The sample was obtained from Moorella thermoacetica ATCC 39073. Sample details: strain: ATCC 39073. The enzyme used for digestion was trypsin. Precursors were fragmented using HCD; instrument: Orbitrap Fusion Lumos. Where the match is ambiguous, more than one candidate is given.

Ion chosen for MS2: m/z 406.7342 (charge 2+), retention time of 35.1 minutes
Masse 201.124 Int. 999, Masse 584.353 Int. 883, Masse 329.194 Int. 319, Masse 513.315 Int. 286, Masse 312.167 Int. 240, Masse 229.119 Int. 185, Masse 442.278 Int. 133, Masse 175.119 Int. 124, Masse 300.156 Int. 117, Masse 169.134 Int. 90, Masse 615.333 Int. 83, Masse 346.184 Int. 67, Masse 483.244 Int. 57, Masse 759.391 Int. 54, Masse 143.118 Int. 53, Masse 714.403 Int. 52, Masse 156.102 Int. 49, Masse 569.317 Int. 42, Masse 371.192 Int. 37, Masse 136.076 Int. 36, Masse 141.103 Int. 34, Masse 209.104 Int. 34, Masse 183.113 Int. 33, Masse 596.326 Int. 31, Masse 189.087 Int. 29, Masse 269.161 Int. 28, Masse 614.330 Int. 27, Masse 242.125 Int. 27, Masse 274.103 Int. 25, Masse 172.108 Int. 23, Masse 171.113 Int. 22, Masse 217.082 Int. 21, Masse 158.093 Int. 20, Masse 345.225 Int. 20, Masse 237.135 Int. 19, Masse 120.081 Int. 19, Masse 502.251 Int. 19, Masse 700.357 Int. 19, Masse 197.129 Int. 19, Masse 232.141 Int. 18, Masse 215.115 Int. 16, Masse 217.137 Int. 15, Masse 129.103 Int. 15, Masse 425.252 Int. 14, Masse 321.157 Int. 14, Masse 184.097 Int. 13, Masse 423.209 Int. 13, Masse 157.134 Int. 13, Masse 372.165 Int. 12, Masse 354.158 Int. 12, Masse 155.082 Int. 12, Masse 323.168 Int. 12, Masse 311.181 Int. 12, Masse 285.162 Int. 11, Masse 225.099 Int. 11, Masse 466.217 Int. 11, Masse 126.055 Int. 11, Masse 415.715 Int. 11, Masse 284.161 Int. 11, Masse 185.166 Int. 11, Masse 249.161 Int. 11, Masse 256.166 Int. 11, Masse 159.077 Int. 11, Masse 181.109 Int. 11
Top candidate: DIAAIPGR (firm, 99%)
Molecular formula: C35H61N11O11
Calculated mass: 811.4552 Da
Explained intensity: 73%
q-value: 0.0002
Neutral mass: 811.454 Da
Order taken from the database: D1-I2
Fragment annotation: 201.124 a2, 584.353 y6, 329.194 y3, 513.315 y5, 312.167 y3-NH3, 229.119 b2, 442.278 y4, 175.119 y1, 300.156 b3, 371.192 b4, 158.093 y1-NH3, 232.141 y2, 215.115 y2-NH3, 425.252 y4-NH3, 155.082 internal PG, 311.181 y3-H2O, 256.166 internal IAA
Probably mixed in: VASEGLVHAYIHGGGR (4+, m/z 406.47): 171.113 b2, 346.184 y4, 483.244 y5, 596.326 y6, 759.391 y7